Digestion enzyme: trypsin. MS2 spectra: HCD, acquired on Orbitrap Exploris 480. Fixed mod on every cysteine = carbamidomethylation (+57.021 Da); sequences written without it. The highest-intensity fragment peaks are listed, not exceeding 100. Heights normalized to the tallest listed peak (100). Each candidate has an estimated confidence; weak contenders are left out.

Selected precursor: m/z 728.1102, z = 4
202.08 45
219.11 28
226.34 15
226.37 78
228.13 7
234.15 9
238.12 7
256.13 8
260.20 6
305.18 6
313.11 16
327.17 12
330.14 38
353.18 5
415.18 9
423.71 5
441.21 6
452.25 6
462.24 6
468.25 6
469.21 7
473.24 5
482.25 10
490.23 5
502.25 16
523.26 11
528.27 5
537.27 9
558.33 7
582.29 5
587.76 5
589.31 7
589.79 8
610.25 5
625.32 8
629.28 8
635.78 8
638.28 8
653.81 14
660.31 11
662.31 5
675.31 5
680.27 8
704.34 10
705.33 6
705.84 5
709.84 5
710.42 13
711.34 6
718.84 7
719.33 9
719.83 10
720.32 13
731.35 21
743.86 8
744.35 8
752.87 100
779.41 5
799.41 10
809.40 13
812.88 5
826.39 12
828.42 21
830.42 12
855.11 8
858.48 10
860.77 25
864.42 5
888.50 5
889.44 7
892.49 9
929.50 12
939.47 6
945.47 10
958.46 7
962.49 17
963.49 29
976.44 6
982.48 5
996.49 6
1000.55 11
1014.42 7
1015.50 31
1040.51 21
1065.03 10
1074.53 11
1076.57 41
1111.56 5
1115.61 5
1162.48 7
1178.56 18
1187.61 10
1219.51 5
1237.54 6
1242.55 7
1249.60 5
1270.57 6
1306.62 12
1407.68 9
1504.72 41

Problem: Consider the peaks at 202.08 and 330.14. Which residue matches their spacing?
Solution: The spacing comes out at 128.06. That corresponds to glutamine (Q), residue mass 128.06.

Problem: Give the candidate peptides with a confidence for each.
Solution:
#1 SNQPSPAVHSSTVIPTGAYGQVAHSMASK (very high, 99%)

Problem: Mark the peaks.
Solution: 234.15 [y(2)], 305.18 [y(3)], 523.26 [y(5)], 660.31 [y(6)], 731.35 [y(7)], 830.42 [y(8)], 1015.50 [y(10)], 1178.56 [y(11)], 589.79 [y(11)^2], 1249.60 [y(12)], 1306.62 [y(13)], 653.81 [y(13)^2], 1407.68 [y(14)], 704.34 [y(14)^2], 1504.72 [y(15)], 752.87 [y(15)^2], 502.25 [y(15)^3], 809.40 [y(16)^2], 1065.03 [y(21)^2], 799.41 [y(24)^3], 828.42 [y(25)^3], 860.77 [y(26)^3], 202.08 [b(2)], 330.14 [b(3)], 1040.51 [b(21)^2], 743.86 [y(15)-H2O^2], 744.35 [y(15)-NH3^2], 313.11 [b(3)-NH3], 228.13 [int(QV)], 238.12 [int(SPA-H2O)], 256.13 [int(SPA)], 327.17 [int(PTGA)], 353.18 [int(PSPA)], 452.25 [int(PSPAV)], 490.23 [int(PTGAY)], 589.31 [int(PSPAVH)]

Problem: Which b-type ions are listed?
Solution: b2, b3 and b21.

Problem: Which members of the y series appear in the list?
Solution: y2, y3, y5, y6, y7, y8, y10, y11, y12, y13, y14, y15, y16, y21, y24, y25 and y26.